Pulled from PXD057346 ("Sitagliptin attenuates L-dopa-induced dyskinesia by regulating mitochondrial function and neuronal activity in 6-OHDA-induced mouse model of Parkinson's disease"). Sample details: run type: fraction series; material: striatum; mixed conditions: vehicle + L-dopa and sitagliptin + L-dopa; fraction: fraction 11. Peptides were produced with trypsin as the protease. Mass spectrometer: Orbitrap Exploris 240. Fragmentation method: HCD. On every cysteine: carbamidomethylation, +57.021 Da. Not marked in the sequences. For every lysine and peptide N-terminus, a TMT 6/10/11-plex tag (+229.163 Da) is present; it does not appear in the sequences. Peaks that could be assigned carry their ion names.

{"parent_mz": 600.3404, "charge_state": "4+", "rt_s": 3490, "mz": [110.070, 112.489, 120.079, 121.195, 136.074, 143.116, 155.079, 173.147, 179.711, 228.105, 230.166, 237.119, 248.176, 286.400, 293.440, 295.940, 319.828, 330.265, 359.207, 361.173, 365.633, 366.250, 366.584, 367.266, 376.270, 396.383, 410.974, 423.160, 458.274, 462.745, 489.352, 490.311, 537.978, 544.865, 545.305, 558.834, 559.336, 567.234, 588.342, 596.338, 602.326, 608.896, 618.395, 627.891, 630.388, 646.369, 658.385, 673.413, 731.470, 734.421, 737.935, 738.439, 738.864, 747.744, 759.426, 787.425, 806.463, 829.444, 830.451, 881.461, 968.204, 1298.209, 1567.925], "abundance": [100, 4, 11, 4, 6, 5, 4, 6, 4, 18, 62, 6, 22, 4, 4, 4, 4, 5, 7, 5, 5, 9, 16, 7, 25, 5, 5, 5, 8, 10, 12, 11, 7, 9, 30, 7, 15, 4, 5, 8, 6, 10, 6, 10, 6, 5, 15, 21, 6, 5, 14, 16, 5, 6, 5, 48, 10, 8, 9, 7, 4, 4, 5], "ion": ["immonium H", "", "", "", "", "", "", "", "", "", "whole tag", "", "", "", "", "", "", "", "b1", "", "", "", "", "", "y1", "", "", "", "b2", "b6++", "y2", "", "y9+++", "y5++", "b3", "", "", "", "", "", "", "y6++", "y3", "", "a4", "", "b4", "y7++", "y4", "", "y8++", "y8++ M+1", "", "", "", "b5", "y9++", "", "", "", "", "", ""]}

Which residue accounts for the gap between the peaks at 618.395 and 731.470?
The two peaks differ by 113.075; this matches leucine or isoleucine (L/I), residue mass 113.084.

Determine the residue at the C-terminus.
K, lysine.

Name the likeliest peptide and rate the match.
EVSLEHEEQKLELK - 99%

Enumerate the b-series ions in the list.
b1, b2, b3, b4, b5 and b6.